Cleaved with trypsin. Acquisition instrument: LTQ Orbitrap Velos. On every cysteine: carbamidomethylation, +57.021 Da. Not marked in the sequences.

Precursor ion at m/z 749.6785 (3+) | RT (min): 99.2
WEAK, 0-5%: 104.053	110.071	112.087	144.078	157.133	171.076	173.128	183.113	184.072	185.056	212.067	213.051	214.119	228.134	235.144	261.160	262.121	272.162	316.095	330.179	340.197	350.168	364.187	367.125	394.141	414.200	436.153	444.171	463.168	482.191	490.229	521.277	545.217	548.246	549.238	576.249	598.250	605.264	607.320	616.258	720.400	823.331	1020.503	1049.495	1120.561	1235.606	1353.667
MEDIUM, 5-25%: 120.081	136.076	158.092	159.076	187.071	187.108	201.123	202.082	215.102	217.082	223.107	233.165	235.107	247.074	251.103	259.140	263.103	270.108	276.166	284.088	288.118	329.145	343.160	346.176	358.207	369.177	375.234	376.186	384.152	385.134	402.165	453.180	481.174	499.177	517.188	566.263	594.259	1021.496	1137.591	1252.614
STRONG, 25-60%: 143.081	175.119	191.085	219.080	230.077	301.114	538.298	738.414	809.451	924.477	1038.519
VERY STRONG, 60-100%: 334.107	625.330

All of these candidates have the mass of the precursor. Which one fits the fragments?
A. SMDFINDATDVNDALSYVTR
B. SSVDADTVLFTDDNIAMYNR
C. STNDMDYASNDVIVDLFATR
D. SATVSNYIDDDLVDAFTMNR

A - SMDFINDATDVNDALSYVTR. Per candidate, the matched b and y ions number 17 for A, 1 for B, 2 for C and 2 for D.

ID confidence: confident
Annotated peaks:
- y1, 175.12
- y2, 276.17
- y3, 375.23
- y4, 538.30
- y5, 625.33
- y6, 738.41
- y7, 809.45
- y8, 924.48
- y9, 1038.52
- y10, 1137.59
- y11, 1252.61
- y12, 1353.67
- b2, 219.08
- b3, 334.11
- b4, 481.17
- b5, 594.26
- b7, 823.33
- y1-17, 158.09
- y2-17, 259.14
- y3-17, 358.21
- y4-17, 521.28
- y5-18, 607.32
- y6-18, 720.40
- y9-18, 1020.50
- y9-17, 1021.50
- y10-17, 1120.56
- b3-18, 316.10
- b4-18, 463.17
- b5-18, 576.25
- a2, 191.09
- a4, 453.18
- a5, 566.26
- int(DA-28), 159.08
- int(LS-28), 173.13
- int(LS-18), 183.11
- int(DA), 187.07
- int(DV-28), 187.11
- int(LS), 201.12
- int(ND-28), 202.08
- int(VN), 214.12
- int(DV), 215.10
- int(TD), 217.08
- int(SY-28), 223.11
- int(IN), 228.13
- int(ND), 230.08
- int(FI-28), 233.17
- int(DF-28), 235.11
- int(MD), 247.07
- int(SY), 251.10
- int(FI), 261.16
- int(DF), 263.10
- int(DAT-18), 270.11
- int(ALS), 272.16
- int(DAT), 288.12
- int(NDA), 301.11
- int(DVN), 329.15
- int(IND), 343.16
- int(LSY-18), 346.18
- int(SYV), 350.17
- int(LSY), 364.19
- int(DFI), 376.19
- int(MDF), 394.14
- int(NDAT), 402.17
- int(INDA), 414.20
- int(DVND), 444.17
- int(DFIN), 490.23
- imm. M, 104.05
- imm. R-17, 112.09
- imm. F, 120.08
- imm. Y, 136.08